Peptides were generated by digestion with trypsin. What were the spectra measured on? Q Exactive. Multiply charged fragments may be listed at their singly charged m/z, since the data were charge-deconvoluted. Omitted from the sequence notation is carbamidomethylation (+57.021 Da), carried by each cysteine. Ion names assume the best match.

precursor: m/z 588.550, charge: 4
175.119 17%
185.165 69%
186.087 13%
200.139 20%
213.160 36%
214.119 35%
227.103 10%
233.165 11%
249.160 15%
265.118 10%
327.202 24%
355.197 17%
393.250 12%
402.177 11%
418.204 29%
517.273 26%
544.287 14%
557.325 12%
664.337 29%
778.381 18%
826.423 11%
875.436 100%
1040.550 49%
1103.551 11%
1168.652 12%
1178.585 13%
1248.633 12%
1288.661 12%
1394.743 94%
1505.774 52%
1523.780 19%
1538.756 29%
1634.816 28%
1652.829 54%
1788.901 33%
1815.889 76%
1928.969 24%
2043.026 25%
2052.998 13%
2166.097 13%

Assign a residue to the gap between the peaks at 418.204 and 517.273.
Gap: 99.069 | Match: valine (V) | Residue mass: 99.068

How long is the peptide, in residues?
Residues: 20.

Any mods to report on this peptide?
None to report.

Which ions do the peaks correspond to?
175.119 = y1 +R, 418.204 = y3 +QD, 517.273 = y4 +V, 664.337 = y5 +F, 778.381 = y6 +N, 875.436 = y7 +P, 1103.551 = y9 +DL, 1288.661 = y11 +GK, 1538.756 = y13 +SY, 826.423 = y14++ +L, 1788.901 = y15 +H, 2052.998 = y17 +TY, 2166.097 = y18 +L, 186.087 = b2 +NA, 1248.633 = b11, 1634.816 = y14-NH3, 402.177 = internal TYH

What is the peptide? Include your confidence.
NALTYHLSYGKDLPNFVQDR
Est. probability: 0.99
Could also be: nothing close

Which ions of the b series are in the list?
b2 and b11.

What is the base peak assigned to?
The signal at m/z 875.436 is annotated y7: the last 7 residues (PNFVQDR), charge 1+.

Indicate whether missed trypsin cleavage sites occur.
It contains 1, located after K11.